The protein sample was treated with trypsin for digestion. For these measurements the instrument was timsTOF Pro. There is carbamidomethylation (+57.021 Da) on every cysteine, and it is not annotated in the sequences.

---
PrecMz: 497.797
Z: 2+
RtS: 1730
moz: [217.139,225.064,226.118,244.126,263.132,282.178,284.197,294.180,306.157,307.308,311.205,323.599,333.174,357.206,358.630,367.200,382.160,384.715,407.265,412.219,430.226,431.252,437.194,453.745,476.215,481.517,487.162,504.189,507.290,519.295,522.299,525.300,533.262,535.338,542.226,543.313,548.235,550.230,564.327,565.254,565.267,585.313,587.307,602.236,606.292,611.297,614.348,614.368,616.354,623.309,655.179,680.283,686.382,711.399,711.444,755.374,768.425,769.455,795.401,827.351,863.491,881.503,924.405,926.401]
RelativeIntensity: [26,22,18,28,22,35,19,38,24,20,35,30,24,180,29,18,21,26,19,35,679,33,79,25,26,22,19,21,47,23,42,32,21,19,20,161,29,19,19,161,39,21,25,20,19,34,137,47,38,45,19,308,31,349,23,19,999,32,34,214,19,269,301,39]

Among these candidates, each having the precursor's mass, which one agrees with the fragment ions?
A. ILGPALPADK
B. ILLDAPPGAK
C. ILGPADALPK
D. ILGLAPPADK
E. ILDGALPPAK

It's A: ILGPALPADK.

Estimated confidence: very strong, 99%
Peak labels: int(GPA) 226.118, y2-H2O 244.126, int(PAL) 282.178, b3 284.197, y3 333.174, y8++ 384.715, y4-H2O 412.219, y4 430.226, y5-H2O 525.300, y5 543.313, y6 614.348, y7 711.399, y8 768.425, y9-H2O 863.491, y9 881.503
Apparently also in the isolation window: APFDQMMR (2+, m/z 498.22): y2 306.157, y4 565.254, y5 680.283, y6 827.351, y7 924.405